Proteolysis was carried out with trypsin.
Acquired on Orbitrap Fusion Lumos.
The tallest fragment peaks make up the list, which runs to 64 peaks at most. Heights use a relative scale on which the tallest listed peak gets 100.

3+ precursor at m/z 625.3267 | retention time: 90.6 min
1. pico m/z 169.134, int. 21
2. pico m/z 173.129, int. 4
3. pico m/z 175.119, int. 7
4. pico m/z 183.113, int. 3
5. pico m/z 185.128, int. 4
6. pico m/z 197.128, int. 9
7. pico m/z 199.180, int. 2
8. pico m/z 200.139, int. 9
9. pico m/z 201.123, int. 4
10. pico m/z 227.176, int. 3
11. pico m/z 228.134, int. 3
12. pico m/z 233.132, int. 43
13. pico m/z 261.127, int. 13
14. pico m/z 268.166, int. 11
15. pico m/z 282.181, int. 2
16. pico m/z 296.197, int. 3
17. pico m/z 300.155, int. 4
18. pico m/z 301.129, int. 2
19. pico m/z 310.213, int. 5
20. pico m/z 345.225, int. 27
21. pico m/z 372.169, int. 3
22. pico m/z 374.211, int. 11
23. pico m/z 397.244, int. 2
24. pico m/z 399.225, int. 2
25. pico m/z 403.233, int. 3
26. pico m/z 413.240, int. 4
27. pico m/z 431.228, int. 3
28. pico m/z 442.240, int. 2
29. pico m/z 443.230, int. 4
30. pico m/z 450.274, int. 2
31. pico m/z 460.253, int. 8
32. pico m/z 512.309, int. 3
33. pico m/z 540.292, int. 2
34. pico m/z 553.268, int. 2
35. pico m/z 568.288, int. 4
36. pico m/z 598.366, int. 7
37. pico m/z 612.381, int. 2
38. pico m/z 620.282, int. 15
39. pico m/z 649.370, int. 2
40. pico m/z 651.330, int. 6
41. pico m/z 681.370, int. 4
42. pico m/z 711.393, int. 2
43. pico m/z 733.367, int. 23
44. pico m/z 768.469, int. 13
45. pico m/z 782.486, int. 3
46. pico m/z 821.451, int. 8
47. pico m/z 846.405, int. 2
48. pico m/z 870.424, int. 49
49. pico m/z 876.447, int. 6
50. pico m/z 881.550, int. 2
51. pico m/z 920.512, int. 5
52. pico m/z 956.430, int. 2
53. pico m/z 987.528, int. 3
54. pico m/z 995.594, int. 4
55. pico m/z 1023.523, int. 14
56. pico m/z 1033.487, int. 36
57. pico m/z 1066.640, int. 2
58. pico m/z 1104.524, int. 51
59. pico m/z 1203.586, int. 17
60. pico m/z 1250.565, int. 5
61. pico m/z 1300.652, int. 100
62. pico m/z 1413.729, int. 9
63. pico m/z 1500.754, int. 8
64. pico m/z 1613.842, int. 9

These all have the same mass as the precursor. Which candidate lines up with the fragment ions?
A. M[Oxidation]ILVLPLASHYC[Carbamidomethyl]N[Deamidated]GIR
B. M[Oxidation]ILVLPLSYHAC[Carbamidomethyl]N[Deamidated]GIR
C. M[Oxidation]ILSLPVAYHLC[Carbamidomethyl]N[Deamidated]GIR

C

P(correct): 0.99
Peak assignments: y1 (175.119); y3 (345.225); y4 (460.253); y5 (620.282); y6 (733.367); y7 (870.424); y8 (1033.487); y9 (1104.524); y10 (1203.586); y11 (1300.652); y12 (1413.729); y13 (1500.754); y14 (1613.842); b2 (261.127); b3 (374.211); y4-18 (442.240); b2-64 (197.128); b3-64 (310.213); b4-64 (397.244); b4-18 (443.230); a2 (233.132); int. LS-28 (173.129); int. LS-18 (183.113); int. IL-28 (199.180); int. LS (201.123); int. IL (227.176); int. PVA (268.166); int. YH (301.129); int. AYH (372.169); int. PVAY (431.228); int. PVAYH (568.288); int. PVAYHL (681.370)